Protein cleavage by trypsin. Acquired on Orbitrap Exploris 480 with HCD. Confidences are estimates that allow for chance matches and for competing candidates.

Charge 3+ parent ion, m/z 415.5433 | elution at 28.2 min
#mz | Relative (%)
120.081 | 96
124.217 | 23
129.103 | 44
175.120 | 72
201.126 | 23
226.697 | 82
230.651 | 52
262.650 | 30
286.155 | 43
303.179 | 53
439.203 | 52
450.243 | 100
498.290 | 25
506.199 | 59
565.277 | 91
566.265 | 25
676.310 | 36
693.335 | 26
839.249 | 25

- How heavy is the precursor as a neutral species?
  The m/z less the proton mass (1.00728), all multiplied by 3, is 1243.608 Da.

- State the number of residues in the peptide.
  Peptide length = 9 residues.

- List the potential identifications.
  M[Oxidation]KYIQDFQR
Confidence: 0.99
Alternative assignments: n/a

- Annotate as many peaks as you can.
  175.120 y1; 303.179 y2; 565.277 y4; 693.335 y5; 439.203 b3; 286.155 y2-NH3; 676.310 y5-NH3; 120.081 Imm-F

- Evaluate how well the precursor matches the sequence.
  Error in ppm: +4.9 (calculated m/z 415.5413).

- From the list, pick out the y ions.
  y1, y2, y4 and y5.

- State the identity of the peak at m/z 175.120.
  m/z 175.120, ion y1, the last residue (R), charge 1+.